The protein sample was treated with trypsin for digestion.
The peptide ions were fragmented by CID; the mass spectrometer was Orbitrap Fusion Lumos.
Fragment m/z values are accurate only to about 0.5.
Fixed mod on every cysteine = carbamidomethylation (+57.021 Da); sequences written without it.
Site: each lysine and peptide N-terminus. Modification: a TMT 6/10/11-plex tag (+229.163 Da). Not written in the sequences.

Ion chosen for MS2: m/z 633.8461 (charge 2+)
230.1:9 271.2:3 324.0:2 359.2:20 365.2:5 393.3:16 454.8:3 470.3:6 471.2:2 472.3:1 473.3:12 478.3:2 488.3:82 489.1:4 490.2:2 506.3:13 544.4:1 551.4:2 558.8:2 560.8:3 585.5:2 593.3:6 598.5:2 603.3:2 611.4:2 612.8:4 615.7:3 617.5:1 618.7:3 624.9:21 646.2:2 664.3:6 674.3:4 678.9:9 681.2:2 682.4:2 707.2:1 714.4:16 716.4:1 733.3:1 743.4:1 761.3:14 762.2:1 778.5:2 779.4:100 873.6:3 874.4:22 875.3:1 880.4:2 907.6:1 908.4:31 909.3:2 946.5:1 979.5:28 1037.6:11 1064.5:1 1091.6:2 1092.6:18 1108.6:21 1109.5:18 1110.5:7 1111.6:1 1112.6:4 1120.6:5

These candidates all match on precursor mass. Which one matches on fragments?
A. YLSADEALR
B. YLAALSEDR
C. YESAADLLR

It's A: YLSADEALR.

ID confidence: high, 99%
Peak annotations:
y2-NH3: 271.2
y3: 359.2
a1: 365.2
b1: 393.3
y4-H2O: 470.3
y4: 488.3
y4 iso1: 489.1
b2: 506.3
b3: 593.3
y5: 603.3
precursor-H2O(2+): 624.9
b4-H2O: 646.2
b4: 664.3
y6: 674.3
y7: 761.3
y7 iso1: 762.2
b5: 779.4
y8: 874.4
y8 iso1: 875.3
a6: 880.4
b6: 908.4
b6 iso1: 909.3
b7: 979.5
b8: 1092.6